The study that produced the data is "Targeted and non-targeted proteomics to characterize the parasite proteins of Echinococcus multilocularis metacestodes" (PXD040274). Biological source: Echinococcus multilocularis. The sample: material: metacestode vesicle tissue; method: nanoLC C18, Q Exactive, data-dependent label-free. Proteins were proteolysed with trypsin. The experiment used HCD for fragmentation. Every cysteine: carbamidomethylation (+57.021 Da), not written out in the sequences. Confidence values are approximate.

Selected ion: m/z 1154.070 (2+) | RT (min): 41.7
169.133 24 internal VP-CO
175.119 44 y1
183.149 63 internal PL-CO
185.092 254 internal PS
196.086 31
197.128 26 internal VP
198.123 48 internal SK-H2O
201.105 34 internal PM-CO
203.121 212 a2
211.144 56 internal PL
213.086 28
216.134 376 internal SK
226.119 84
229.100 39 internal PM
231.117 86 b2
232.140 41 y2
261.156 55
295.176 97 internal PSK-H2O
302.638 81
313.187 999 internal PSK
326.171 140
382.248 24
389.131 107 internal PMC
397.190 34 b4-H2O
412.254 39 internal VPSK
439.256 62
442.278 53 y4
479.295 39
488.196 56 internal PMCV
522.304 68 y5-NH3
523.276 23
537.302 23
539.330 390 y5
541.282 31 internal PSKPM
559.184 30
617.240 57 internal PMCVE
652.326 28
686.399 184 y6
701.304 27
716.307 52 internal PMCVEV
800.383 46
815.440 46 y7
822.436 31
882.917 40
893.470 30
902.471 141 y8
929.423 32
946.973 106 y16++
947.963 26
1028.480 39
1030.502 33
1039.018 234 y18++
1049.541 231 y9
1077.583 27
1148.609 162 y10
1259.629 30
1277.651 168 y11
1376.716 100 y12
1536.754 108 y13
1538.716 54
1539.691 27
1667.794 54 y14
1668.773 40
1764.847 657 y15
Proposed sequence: MVPSKPMCVEVFSEFPPLGR
Estimated confidence: almost certain, 99%
Formula: C104H163N25O28S3; Bond coverage: 16 of 19; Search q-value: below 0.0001; Neutral mass: 2306.125 Da; Order taken from the database: M1-V2, P3-S4, P17-L18